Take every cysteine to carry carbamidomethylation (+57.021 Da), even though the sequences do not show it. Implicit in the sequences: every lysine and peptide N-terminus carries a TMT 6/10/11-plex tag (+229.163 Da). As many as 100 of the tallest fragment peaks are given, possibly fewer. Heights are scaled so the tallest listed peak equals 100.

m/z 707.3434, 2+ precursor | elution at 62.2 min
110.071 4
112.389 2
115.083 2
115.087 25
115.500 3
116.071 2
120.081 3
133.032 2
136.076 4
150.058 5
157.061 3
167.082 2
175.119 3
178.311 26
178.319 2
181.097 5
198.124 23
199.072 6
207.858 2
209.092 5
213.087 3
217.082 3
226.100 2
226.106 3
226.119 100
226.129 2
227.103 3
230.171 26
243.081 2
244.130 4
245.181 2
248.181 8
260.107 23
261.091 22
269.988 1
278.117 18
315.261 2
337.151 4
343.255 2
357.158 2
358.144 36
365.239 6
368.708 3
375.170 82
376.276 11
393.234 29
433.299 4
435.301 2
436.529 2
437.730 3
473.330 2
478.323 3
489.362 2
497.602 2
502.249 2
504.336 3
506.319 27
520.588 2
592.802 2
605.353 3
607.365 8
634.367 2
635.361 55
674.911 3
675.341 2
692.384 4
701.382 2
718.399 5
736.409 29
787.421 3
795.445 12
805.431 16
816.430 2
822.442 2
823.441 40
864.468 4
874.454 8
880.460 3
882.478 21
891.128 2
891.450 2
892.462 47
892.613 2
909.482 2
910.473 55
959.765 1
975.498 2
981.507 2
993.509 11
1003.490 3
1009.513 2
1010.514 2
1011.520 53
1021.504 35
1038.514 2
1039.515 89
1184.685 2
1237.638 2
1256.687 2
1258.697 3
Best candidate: YLETSSEPQM
Estimated confidence: 99%
Not ruled out: none
Modifications: only the fixed ones | Theoretical neutral mass: 1412.6696 Da
Peak assignments: [(136.076, "Y immonium"), (150.058, "y1"), (198.124, "internal PQ-28"), (199.072, "internal SE-18"), (209.092, "internal EP-18"), (217.082, "internal SE"), (226.119, "internal PQ"), (227.103, "internal EP"), (230.171, "tag ion"), (260.107, "y2-18"), (261.091, "y2-17"), (278.117, "y2"), (357.158, "y3-18"), (358.144, "y3-17"), (365.239, "a1"), (375.170, "y3"), (393.234, "b1"), (478.323, "a2"), (506.319, "b2"), (607.365, "a3"), (635.361, "b3"), (718.399, "b4-18"), (736.409, "b4"), (795.445, "a5"), (805.431, "b5-18"), (823.441, "b5"), (882.478, "a6"), (892.462, "b6-18"), (910.473, "b6"), (1011.520, "a7"), (1021.504, "b7-18"), (1039.515, "b7")]

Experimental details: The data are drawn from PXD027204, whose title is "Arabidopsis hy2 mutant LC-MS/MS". The material is from Arabidopsis thaliana. Sample details: strain: Col-4; material: seedlings; genotype: wild type; medium: half-strength Murashige and Skoog, 1% sucrose, agar; fraction: 5. Proteins were subjected to digestion with trypsin. Setup: Orbitrap Fusion Lumos, HCD.